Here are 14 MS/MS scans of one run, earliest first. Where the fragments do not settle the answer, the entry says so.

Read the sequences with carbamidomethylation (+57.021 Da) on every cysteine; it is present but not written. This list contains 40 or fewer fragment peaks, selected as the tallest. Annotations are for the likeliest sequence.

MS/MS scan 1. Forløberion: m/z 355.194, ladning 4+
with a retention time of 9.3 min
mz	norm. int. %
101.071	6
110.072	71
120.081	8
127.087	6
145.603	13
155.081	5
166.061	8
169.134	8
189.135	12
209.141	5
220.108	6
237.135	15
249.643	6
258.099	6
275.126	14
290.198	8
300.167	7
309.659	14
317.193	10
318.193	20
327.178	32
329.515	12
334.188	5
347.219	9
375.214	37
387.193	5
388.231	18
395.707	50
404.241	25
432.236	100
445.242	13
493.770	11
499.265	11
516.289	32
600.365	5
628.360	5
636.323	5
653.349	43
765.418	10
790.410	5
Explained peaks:
mz,ion
189.135,y1
317.193,y2
388.231,y3
516.289,y4
653.349,y5
327.178,y5^2
790.410,y6
395.707,y6^2
445.242,y7^2
493.770,y8^2
329.515,y8^3
318.193,b2
375.214,b3
432.236,b4
628.360,b6
765.418,b7
300.167,y2-NH3
499.265,y4-NH3
636.323,y5-NH3
387.193,y6-NH3^2
290.198,a2
347.219,a3
404.241,a4
600.365,a6
127.087,internal-GP-CO
155.081,internal-GP
209.141,internal-VH-CO
237.135,internal-VH
275.126,internal-HH
334.188,internal-PVH
101.071,Imm-Q
110.072,Imm-H
120.081,Imm-F
Possible sequences:
1. R[Methyl]FGGPVHHQAQR[Methyl]	90%
Formula: C62H96N24O15
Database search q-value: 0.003
Source protein: ELAV-like protein 1 (ELAVL1, Q15717)
Location: 206-217

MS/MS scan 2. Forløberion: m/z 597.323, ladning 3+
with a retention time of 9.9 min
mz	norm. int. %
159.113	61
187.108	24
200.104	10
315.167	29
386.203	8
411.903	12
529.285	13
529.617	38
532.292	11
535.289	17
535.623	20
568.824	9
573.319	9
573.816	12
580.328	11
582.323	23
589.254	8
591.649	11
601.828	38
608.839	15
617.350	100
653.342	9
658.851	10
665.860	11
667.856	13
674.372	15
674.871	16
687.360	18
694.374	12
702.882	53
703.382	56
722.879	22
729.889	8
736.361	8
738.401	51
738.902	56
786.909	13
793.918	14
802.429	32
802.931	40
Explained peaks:
mz,ion
568.824,y12^2
617.350,y13^2
674.372,y14^2
702.882,y15^2
738.401,y16^2
802.429,y17^2
535.289,y17^3
187.108,b2
315.167,b3
386.203,b4
608.839,y13-NH3^2
665.860,y14-NH3^2
694.374,y15-NH3^2
729.889,y16-NH3^2
793.918,y17-NH3^2
159.113,a2
591.649,p-NH3^3
200.104,internal-QA
535.623,y17^3 iso1
674.871,y14^2 iso1
703.382,y15^2 iso1
738.902,y16^2 iso1
802.931,y17^2 iso1
Possible sequences:
1. SVQAGNPGGPGPGGR[Dimethyl]GR[Dimethyl]GR	30%

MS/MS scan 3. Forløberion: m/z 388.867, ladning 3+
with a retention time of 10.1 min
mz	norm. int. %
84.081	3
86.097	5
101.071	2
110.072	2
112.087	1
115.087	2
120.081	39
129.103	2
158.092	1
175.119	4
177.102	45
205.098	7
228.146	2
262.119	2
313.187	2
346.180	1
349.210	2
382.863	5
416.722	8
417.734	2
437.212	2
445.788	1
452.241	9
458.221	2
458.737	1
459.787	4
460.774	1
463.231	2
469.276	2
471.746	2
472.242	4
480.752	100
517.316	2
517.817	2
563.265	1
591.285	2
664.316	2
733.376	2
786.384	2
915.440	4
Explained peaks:
mz,ion
175.119,y1
591.285,y7
416.722,y9^2
452.241,y10^2
480.752,y11^2
205.098,b2
262.119,b3
158.092,y1-NH3
471.746,y11-H2O^2
472.242,y11-NH3^2
177.102,a2
382.863,p-H2O^3
112.087,Imm-R-NH3
120.081,Imm-F
Possible sequences:
1. GFGAGR[Dimethyl]GGSGGTR	40%

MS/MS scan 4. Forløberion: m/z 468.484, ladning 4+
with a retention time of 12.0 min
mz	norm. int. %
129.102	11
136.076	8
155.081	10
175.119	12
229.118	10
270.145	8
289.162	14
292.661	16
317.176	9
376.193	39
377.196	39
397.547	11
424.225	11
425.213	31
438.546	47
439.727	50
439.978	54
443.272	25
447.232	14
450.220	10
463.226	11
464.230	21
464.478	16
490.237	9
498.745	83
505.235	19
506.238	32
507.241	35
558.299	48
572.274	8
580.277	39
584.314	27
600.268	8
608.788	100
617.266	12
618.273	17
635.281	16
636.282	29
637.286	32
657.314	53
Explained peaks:
mz,ion
175.119,y1
463.226,y5
317.176,y6^2
425.213,y8^2
498.745,y9^2
580.277,y10^2
608.788,y11^2
657.314,y12^2
438.546,y12^3
439.727,y16^4
558.299,b5
490.237,y9-NH3^2
464.230,p-NH3^4
155.081,internal-PG
443.272,internal-SR[Methyl]GK
136.076,Imm-Y
439.978,y16^4 iso1
464.478,p-NH3^4 iso1
Possible sequences:
1. DSR[Methyl]GKPGYFSER[Methyl]GSGSR	85%
Formula: C78H123N27O27
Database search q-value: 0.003
Source protein: ATP-dependent RNA helicase DDX3Y (DDX3Y, O15523)
Location: 76-92

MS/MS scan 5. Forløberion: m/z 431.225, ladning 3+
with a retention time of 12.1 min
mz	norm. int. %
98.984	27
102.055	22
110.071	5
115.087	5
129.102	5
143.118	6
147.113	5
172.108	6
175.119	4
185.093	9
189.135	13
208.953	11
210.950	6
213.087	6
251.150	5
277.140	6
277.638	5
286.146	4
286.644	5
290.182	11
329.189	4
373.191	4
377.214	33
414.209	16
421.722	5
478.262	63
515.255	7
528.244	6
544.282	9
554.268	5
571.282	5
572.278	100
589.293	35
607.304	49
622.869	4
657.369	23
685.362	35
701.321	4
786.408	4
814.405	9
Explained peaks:
mz,ion
189.135,y1
290.182,y2
377.214,y3
478.262,y4
607.304,y5
414.209,b4
515.255,b5
572.278,b6
286.644,b6^2
685.362,b7
814.405,b8
172.108,y1-NH3
589.293,y5-H2O
554.268,b6-H2O
277.638,b6-H2O^2
544.282,a6
657.369,a7
786.408,a8
102.055,Imm-E
Possible sequences:
1. GR[Methyl]ADTGLETSTR[Methyl]	85%
Formula: C51H90N18O21
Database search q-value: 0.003
Source protein: Double-strand break repair protein MRE11 (MRE11, P49959)
Location: 593-604

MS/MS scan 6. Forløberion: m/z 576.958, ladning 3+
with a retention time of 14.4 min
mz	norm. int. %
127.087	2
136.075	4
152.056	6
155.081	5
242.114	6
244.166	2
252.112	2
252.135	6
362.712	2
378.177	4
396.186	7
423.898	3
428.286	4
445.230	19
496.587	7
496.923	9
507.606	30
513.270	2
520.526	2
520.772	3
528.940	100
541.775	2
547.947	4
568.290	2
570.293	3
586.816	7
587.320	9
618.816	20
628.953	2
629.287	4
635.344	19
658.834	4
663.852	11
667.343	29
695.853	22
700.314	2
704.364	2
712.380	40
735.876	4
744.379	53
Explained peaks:
mz,ion
362.712,y7^2
513.270,y10^2
541.775,y11^2
570.293,y12^2
618.816,y13^2
667.343,y14^2
695.853,y15^2
744.379,y16^2
496.587,y16^3
528.940,y17^3
547.947,y18^3
242.114,b3
396.186,b5
586.816,y13-CH4SO^2
635.344,y14-CH4SO^2
658.834,y14-NH3^2
663.852,y15-CH4SO^2
712.380,y16-CH4SO^2
735.876,y16-NH3^2
378.177,b5-H2O
252.135,internal-GPP
496.923,y16^3 iso1
587.320,y13-CH4SO^2 iso1
Possible sequences:
1. SGPPGPPGGPGM[Oxidation]PPGGR[Dimethyl]GR	25%
2. SGPPGPPGGP[Oxidation]GMPPGGR[Dimethyl]GR	5%
Too few site-determining ions to place the modification firmly.

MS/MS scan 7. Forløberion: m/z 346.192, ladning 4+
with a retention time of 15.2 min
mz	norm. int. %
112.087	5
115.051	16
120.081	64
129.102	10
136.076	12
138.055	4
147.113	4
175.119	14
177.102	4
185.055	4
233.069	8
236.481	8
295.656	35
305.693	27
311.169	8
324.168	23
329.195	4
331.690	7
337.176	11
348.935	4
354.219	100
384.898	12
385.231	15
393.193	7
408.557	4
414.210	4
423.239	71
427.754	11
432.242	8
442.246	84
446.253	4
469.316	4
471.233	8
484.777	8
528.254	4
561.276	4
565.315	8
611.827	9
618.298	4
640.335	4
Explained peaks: no ion series assigned
Possible sequences: no peptide assigned

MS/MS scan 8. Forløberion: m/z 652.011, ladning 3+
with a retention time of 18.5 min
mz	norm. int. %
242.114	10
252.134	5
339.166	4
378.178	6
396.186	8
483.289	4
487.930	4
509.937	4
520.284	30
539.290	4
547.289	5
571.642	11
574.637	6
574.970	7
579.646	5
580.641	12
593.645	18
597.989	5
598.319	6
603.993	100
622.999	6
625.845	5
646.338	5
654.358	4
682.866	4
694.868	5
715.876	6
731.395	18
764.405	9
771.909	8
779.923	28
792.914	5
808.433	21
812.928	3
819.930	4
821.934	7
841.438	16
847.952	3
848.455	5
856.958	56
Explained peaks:
mz,ion
483.289,y9^2
625.845,y12^2
654.358,y13^2
682.866,y14^2
731.395,y15^2
779.923,y16^2
808.433,y17^2
856.958,y18^2
571.642,y18^3
603.993,y19^3
622.999,y20^3
242.114,b3
339.166,b4
396.186,b5
378.178,b5-H2O
646.338,p-NH3^3
252.134,internal-GPP
Possible sequences:
1. SGPPGPPGGPGMPPGGR[Dimethyl]GR[Dimethyl]GR	30%

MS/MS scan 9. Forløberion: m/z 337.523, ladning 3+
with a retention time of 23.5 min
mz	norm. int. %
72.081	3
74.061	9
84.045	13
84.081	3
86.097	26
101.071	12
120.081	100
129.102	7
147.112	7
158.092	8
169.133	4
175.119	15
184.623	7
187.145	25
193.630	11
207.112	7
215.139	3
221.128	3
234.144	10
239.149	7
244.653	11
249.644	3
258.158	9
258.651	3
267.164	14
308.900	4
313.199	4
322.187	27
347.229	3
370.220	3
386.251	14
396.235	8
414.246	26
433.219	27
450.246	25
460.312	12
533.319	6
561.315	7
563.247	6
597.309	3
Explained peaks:
mz,ion
175.119,y1
322.187,y2
450.246,y3
597.309,y4
313.199,b3
414.246,b4
561.315,b5
158.092,y1-NH3
433.219,y3-NH3
239.149,b2-NH3
120.081,b2-NH3^2
396.235,b4-H2O
386.251,a4
533.319,a5
74.061,Imm-T
84.045,Imm-Q-NH3
101.071,Imm-Q
Possible sequences:
1. AR[Dimethyl]GTFQFR	85%
Formula: C46H71N15O11
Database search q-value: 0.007
Source protein: Thyroid hormone receptor-associated protein 3 (THRAP3, Q9Y2W1)
Location: 830-837

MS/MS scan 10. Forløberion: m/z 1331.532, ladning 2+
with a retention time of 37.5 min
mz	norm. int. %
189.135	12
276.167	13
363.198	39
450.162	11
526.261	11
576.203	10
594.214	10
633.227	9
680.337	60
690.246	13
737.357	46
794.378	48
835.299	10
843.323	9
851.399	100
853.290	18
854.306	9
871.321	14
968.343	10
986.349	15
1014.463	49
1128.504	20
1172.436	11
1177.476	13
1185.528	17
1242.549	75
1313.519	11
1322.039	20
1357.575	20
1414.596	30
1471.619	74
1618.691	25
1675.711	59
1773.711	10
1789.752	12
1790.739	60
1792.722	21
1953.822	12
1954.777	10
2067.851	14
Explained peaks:
mz,ion
1954.777,y20
594.214,b7
871.321,b10
1773.711,y19-H2O
576.203,b7-H2O
633.227,b8-H2O
690.246,b9-H2O
968.343,b11-NH3
1172.436,b13-NH3
843.323,a10
Possible sequences:
1. GSYGGGDGGYNGFGGDGGNYGGGP[Oxidation]GYSSR	30%

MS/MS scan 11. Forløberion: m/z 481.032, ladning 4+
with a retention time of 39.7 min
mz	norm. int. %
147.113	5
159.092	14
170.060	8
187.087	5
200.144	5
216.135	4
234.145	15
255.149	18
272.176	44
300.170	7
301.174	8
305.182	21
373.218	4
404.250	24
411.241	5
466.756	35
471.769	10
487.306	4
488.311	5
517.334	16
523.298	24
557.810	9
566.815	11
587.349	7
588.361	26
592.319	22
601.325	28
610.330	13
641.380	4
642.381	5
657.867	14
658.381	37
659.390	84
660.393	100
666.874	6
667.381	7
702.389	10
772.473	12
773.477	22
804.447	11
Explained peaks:
mz,ion
147.113,y1
234.145,y2
305.182,y3
404.250,y4
517.334,y5
667.381,b7
804.447,b8
466.756,b9^2
523.298,b10^2
566.815,b11^2
610.330,b12^2
666.874,b13^2
702.389,b14^2
216.135,y2-H2O
557.810,b11-H2O^2
601.325,b12-H2O^2
657.867,b13-H2O^2
Possible sequences:
1. GGVRPVTHQLSSLALVASK picked at isotope +1	99%
Formula: C84H146N26O25
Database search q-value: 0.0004
Source protein: GEM-interacting protein (GMIP, Q9P107)
Location: 875-893

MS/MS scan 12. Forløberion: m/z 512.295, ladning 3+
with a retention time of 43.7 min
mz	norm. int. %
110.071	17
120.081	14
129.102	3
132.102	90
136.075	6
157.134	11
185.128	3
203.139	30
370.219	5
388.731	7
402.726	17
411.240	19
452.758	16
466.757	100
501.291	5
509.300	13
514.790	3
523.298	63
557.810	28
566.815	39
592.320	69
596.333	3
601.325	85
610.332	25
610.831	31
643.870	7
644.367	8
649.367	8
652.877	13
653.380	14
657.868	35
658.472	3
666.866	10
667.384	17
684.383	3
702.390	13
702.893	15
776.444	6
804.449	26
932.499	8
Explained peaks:
mz,ion
132.102,y1
203.139,y2
370.219,b4
667.384,b7
804.449,b8
402.726,b8^2
932.499,b9
466.757,b9^2
523.298,b10^2
566.815,b11^2
610.332,b12^2
666.866,b13^2
702.390,b14^2
185.128,y2-H2O
652.877,y12-NH3^2
514.790,b10-NH3^2
557.810,b11-H2O^2
601.325,b12-H2O^2
657.868,b13-H2O^2
110.071,Imm-H
610.831,b12^2 iso1
653.380,y12-NH3^2 iso1
702.893,b14^2 iso1
Possible sequences:
1. GGVRPVTHQLSSLAL	99%
Formula: C67H115N21O20
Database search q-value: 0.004
Source protein: GEM-interacting protein (GMIP, Q9P107)
Location: 875-889

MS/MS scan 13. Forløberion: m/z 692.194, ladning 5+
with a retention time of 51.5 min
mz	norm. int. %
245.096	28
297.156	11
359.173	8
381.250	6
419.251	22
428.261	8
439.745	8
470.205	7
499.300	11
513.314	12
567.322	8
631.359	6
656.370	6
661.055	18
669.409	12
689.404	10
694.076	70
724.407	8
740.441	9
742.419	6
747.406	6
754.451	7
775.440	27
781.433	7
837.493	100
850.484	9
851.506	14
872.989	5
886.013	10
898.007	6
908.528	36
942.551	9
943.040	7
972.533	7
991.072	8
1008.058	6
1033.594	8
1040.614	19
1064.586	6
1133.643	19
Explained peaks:
mz,ion
428.261,y4
499.300,y5
669.409,y7
740.441,y8
837.493,y9
419.251,y9^2
908.528,y10
1133.643,y12
567.322,y12^2
381.250,b4
991.072,b23^2
661.055,b23^3
1040.614,b24^2
694.076,b24^3
775.440,b26^3
850.484,b28^3
245.096,internal-PM[Oxidation]
297.156,internal-PQA
470.205,internal-PM[Oxidation]PQ
Possible sequences:
1. VPLAGAAGGPGIGR[Dimethyl]AAGR[Dimethyl]GIPAGVPM[Oxidation]PQAPAGLAGPVR	30%

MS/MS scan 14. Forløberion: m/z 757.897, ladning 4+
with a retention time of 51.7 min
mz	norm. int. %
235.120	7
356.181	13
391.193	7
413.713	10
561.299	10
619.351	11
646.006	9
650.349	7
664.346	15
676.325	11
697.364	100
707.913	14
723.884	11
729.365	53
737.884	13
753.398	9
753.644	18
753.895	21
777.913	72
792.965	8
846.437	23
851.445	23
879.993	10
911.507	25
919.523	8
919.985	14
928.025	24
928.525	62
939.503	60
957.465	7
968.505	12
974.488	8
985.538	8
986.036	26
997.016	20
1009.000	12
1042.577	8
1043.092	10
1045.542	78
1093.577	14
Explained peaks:
mz,ion
777.913,y14^2
851.445,y15^2
968.505,y17^2
646.006,y17^3
997.016,y18^2
1045.542,y19^2
697.364,y19^3
729.365,b8
413.713,b9^2
939.503,b10
1093.577,b12
664.346,b14^2
737.884,b15^2
919.985,b19^2
846.437,b25^3
356.181,b8-H2O^2
911.507,a10
753.398,p-H2O^4
753.644,p-NH3^4
235.120,internal-PH
753.895,p-NH3^4 iso1
Possible sequences:
1. R[Methyl]GASQASGPLPGPHFPLPGR[Methyl]GEVWGPGYR	30%

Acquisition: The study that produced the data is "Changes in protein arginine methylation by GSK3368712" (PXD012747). Organism(s): Homo sapiens. Enzyme used for proteolysis: trypsin. Fragmentation used: HCD.